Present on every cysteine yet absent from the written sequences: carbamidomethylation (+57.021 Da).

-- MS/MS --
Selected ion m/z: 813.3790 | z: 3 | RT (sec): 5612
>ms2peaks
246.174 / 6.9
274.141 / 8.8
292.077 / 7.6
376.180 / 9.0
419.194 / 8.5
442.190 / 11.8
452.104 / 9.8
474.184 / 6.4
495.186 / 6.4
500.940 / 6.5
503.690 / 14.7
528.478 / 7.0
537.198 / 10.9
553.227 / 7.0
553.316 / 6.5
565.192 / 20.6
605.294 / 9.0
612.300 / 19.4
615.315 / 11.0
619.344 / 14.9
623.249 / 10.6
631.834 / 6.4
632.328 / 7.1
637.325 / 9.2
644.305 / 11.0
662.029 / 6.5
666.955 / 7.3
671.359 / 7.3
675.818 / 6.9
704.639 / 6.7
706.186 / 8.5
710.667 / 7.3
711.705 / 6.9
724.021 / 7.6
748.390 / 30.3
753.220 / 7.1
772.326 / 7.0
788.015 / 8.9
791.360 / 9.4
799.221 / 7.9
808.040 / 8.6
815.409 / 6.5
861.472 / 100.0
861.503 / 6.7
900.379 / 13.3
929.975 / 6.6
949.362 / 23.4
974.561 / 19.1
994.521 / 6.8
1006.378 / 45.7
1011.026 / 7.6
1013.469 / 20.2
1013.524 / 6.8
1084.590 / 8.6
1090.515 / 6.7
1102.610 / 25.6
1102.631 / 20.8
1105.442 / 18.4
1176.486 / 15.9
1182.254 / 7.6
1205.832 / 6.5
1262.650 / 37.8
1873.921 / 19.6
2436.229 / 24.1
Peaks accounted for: 619.34: y(5), 748.39: y(6), 861.47: y(7), 974.56: y(8), 1102.61: y(9), 1262.65: y(10), 631.83: y(10)^2, 1873.92: y(17), 292.08: b(2), 452.10: b(3), 565.19: b(4), 949.36: b(8), 1006.38: b(9), 1105.44: b(10), 1176.49: b(11), 1084.59: y(9)-H2O, 537.20: a(4), 442.19: internal PGTEG
Assignment: CMCLPGTEGVACQIIEMELVK
How sure: almost certain
Modified residues: only the fixed ones
Bonds covered: 12 of 20
Residues the ladder does not order: C1-M2, P5-E8, M17-K21

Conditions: Protein digestion was performed with trypsin. Source instrument: timsTOF Pro.